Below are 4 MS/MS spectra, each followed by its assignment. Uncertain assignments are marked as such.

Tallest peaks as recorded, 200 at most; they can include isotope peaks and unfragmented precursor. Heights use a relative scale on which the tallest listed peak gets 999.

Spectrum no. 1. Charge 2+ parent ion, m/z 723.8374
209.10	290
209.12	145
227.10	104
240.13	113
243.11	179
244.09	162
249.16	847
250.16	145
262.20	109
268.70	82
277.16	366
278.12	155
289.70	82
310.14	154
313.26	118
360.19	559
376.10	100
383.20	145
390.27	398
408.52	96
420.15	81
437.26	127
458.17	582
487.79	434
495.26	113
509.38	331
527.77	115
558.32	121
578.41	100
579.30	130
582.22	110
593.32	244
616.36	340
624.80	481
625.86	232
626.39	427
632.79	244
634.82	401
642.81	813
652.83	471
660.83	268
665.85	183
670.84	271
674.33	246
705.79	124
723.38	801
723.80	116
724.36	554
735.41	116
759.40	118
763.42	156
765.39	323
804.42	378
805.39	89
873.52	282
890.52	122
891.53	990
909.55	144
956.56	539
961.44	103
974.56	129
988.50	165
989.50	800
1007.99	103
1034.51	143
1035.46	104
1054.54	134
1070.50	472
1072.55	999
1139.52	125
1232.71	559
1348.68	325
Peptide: YIT(+79.97)PESS(+79.97)PVR(+6.02)K(+4.03) - fairly high; alternatively YIT(+79.97)PES(+79.97)SPVR(+6.02)K(+4.03) - very low
Precursor mass error: +0.0 ppm
Cleavages seen: 5 of 10
Taxon: Homo sapiens
Order not shown by the fragments: Y1-I2, P4-E5, S6-S7, P8-V9, R10-K11
Annotation (first sequence): y9-H3PO4 1072.55, y8-H3PO4 891.53, a2 249.16, y8 989.50, b3 458.17, b3-H3PO4 360.19, b2 277.16, y4 509.38, y10-H3PO4^2+ 593.32, y6 763.42, a2 isotope 250.16, y2 313.26, y8^2+ 495.26, y5-H3PO4 578.41

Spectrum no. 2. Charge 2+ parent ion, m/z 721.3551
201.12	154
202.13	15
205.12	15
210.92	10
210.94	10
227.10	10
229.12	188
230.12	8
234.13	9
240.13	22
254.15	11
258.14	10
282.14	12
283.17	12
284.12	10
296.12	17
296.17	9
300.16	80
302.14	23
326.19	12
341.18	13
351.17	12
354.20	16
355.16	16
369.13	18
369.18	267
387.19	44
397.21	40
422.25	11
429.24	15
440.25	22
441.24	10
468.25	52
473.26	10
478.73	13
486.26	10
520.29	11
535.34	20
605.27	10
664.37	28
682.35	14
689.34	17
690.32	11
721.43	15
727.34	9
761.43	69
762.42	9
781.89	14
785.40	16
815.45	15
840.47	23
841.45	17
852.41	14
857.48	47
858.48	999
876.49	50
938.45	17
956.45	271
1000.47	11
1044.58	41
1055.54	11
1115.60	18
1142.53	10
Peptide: DLASVPPELTAS(+79.97)R(+6.02) - low; alternatively DLASVPPELT(+79.97)ASR(+6.02) - low
Taxon: Homo sapiens
Annotation (first sequence): y8-H3PO4 858.48, y8 956.45, b4-H2O 369.18, b2 229.12, a2 201.12, b3 300.16, y7-H3PO4 761.43, b5-H2O 468.25, b4 387.19, y10-H3PO4 1044.58, y6-H3PO4 664.37, internal ASV-H2O 240.13, y5-H3PO4 535.34, y8-H2O 938.45, a2 isotope 202.13, y8^2+ 478.73, b3-H2O 282.14, y4-H3PO4 422.25, internal ASV 258.14, b5 486.26, internal PE 227.10, internal PELT 441.24, b2 isotope 230.12

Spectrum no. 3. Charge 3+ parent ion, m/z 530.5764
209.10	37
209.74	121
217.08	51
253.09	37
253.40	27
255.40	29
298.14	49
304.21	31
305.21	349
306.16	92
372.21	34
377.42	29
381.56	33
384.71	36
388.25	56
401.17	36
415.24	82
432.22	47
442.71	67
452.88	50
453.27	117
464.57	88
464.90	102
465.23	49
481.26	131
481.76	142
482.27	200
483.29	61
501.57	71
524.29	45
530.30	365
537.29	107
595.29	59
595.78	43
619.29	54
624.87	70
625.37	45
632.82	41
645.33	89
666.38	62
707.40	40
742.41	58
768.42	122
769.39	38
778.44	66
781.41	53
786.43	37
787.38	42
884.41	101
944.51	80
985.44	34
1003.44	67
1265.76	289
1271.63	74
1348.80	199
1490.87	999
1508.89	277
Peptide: SPSEPAHPEATT(+79.97)PGK(+4.03) - low
Annotation: y3 305.21, y8 884.41, y14^3+ 501.57, y8^2+ 442.71, y11^2+ 595.29, y4-H3PO4 388.25, y8-H3PO4 786.43, b4 401.17, b10-H2O 985.44

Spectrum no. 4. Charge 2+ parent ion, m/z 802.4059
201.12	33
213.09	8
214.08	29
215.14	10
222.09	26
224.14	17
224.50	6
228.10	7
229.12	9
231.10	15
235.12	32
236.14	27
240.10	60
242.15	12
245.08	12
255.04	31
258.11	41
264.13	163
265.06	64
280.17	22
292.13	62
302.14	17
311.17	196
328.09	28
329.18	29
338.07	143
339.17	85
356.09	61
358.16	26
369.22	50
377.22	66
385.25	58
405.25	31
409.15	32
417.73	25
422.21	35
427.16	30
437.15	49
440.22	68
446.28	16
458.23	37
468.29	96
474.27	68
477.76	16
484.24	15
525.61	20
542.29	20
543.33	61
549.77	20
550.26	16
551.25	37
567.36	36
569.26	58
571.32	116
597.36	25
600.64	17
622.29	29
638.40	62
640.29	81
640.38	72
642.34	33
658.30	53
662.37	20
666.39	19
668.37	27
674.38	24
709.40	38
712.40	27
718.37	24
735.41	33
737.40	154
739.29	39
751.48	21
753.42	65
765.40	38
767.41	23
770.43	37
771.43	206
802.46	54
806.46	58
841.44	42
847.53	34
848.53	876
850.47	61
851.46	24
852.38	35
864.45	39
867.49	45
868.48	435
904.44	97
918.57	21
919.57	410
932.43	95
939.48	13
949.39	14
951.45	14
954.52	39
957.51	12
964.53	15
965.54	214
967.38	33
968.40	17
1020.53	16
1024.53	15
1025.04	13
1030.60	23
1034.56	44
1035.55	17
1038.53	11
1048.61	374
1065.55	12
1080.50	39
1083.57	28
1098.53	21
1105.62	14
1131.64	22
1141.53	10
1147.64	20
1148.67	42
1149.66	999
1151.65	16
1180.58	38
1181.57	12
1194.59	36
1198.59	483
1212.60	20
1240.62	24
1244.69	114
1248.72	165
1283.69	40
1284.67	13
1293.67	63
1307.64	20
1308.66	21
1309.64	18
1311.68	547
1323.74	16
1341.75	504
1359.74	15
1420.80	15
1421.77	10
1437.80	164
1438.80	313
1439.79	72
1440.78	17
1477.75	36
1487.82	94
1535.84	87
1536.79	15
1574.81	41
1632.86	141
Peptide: S(+79.97)STVTEAPIAVVTSR(+6.02) - fairly high; alternatively SS(+79.97)TVTEAPIAVVTSR(+6.02) - very low
Precursor mass error: +0.7 ppm
Cleavages seen: 11 of 14
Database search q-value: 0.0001
Taxon: Homo sapiens
Order not shown by the fragments: S1-S2, T13-R15
Annotation (first sequence): y11 1149.66, y8 848.53, y9 919.57, y10 1048.61, y12 1248.72, b3-H2O 338.07, y4 468.29, p-H3PO4^2+ 753.42, y6 638.40, b3 356.09, b7-H3PO4 658.30, y3 369.22, b4-H2O 437.15, b3-H3PO4 258.11, b5-H3PO4 458.23, y5 567.36, b2 255.04, a3 328.09, y10-H2O 1030.60, y11-H2O 1131.64, y7 751.48, y13-H2O^2+ 666.39, internal TEA 302.14, b10-H3PO4 939.48

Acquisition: Species: Homo sapiens. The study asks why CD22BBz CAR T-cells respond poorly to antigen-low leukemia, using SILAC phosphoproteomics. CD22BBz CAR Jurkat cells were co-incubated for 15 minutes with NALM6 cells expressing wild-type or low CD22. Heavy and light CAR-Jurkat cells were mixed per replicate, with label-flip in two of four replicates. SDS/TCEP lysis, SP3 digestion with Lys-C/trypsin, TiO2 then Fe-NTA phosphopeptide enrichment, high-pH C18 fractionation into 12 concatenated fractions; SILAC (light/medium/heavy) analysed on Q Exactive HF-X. Digestion of the proteins employed trypsin. The measurements were made on Q Exactive HF-X. Peaks come from MaxQuant's processed lists, in which most multiply charged fragments are given as 1+.